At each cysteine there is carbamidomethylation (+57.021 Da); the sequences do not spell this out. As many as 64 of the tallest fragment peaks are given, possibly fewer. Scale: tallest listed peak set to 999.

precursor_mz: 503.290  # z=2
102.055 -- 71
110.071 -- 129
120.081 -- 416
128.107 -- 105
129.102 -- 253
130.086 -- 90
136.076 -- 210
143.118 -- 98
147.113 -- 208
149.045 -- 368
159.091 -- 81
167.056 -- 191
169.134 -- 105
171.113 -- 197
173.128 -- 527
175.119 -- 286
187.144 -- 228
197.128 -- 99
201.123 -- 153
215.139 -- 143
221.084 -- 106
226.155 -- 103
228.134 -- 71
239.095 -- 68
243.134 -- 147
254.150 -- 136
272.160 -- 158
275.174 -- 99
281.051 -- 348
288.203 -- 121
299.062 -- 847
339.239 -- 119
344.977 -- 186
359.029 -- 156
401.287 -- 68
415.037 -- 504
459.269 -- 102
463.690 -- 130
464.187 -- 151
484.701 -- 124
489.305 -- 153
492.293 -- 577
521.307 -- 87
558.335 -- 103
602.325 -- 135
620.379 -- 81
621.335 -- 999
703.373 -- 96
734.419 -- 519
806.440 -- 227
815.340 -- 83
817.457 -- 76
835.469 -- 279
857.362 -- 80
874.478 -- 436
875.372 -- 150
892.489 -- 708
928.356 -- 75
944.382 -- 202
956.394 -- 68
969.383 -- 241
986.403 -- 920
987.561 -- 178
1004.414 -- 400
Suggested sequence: LGTLEGFLR
Reliability: 0.50
Other candidates: LGTLEGFIR, 0.50
Leucine and isoleucine cannot be told apart here.
Observed mass: 1004.565 Da
Marked peaks (first sequence):
| m/z | ion |
|---|---|
| 102.055 | imm. E |
| 120.081 | imm. F |
| 143.118 | a2 |
| 171.113 | b2 |
| 175.119 | y1 |
| 254.150 | b3-H2O |
| 272.160 | b3 |
| 288.203 | y2 |
| 492.293 | y4 |
| 621.335 | y5 |
| 734.419 | y6 |
| 817.457 | y7-H2O |
| 835.469 | y7 |
| 874.478 | y8-H2O |
| 892.489 | y8 |

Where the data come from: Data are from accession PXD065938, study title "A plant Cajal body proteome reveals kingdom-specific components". Sampled organism(s): Nicotiana benthamiana. Sample conditions: material: leaf nuclear fractions and isolated Cajal bodies; extract: fluorescence-activated sorted nuclei and particles, crosslink reversed; method: label-free, Orbitrap Exploris 480, top20 HCD; pooled peak list. Proteins were subjected to digestion with trypsin. Where isotope peaks gave a fragment's charge, it was converted to its singly charged m/z.